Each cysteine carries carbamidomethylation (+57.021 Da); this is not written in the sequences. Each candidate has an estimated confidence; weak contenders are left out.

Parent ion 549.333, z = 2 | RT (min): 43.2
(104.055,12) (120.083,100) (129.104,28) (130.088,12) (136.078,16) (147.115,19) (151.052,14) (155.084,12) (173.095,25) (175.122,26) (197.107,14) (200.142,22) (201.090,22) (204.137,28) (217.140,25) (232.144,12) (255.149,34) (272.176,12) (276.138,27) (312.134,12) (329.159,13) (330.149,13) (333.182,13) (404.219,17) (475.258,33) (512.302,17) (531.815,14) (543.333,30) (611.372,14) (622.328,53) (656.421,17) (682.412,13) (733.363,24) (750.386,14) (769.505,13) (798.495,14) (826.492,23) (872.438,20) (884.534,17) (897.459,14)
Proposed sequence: GRDLLTGLPR
ID confidence: 99%
Modifications: none
Observed mass: 1096.651 Da
Residues whose order the peaks leave open: G1-R2, T6-L8
Peaks accounted for:
(104.055,12)(n/a) (120.083,100)(n/a) (129.104,28)(n/a) (130.088,12)(n/a) (136.078,16)(n/a) (147.115,19)(n/a) (151.052,14)(n/a) (155.084,12)(n/a) (173.095,25)(n/a) (175.122,26)(y1) (197.107,14)(b2-NH3) (200.142,22)(n/a) (201.090,22)(n/a) (204.137,28)(n/a) (217.140,25)(n/a) (232.144,12)(n/a) (255.149,34)(y2-NH3) (272.176,12)(y2) (276.138,27)(n/a) (312.134,12)(b3-NH3) (329.159,13)(b3) (330.149,13)(n/a) (333.182,13)(n/a) (404.219,17)(n/a) (475.258,33)(n/a) (512.302,17)(n/a) (531.815,14)(n/a) (543.333,30)(y5) (611.372,14)(n/a) (622.328,53)(n/a) (656.421,17)(y6) (682.412,13)(n/a) (733.363,24)(n/a) (750.386,14)(n/a) (769.505,13)(y7) (798.495,14)(a8) (826.492,23)(b8) (872.438,20)(n/a) (884.534,17)(y8) (897.459,14)(n/a)
Looks chimeric with: EAFQFAAEGK [z=2] - y1 147.115, b2 201.090, y2 204.137, y3 333.182, y4 404.219, y5 475.258, y6 622.328, y7 750.386, y8 897.459

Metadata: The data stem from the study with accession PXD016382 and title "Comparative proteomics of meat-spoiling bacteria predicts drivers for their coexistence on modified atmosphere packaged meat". Sample conditions: material: bacterial cells; medium: meat simulation medium; time: exponential growth phase. Digestion protease: trypsin. Fragmentation by HCD; spectra measured on Q Exactive HF-X.